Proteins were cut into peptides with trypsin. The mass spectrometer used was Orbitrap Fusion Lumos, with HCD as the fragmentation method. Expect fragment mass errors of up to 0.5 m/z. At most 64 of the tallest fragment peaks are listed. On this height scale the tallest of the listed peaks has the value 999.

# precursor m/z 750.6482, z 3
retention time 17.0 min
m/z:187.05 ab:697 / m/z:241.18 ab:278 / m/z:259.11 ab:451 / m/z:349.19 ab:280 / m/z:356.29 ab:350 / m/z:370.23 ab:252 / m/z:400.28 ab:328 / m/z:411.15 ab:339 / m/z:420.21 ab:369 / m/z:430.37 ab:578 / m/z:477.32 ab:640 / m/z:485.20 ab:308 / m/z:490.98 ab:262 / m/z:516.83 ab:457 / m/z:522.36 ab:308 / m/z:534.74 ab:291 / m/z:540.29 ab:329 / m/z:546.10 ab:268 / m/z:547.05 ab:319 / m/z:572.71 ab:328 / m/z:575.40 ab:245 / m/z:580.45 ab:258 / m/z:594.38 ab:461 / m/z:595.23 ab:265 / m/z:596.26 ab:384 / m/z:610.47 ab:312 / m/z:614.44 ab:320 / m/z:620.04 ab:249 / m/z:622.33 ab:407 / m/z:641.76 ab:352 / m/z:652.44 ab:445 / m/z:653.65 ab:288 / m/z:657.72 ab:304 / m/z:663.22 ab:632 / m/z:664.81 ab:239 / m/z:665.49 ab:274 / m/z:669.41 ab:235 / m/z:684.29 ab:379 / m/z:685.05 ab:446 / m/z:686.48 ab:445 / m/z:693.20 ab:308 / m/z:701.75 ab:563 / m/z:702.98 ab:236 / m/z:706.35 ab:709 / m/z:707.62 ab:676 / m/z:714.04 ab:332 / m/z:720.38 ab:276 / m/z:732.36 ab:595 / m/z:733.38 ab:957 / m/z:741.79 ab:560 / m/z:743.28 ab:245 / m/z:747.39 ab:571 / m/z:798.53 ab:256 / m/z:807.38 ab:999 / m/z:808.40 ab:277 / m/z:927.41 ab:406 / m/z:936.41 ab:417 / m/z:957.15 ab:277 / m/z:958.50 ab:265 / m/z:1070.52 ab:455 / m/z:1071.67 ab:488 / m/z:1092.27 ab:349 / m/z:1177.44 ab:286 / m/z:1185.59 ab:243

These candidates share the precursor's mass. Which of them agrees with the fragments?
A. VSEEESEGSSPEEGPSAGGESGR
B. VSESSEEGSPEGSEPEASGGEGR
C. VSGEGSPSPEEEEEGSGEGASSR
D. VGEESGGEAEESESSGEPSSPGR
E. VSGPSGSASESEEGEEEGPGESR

Candidate C. For the b and y ions, the match counts are 2 for A, 2 for B, 14 for C, 1 for D and 5 for E.

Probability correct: 0.99
Annotated peaks: b2 187.05, y3 349.19, y4 420.21, b5 430.37, y5 477.32, b7 614.44, b13²⁺ 657.72, y7 663.22, b9 798.53, y9 807.38, y9 isotope 808.40, b10 927.41, y10 936.41, y12-NH3 1177.44, b12 1185.59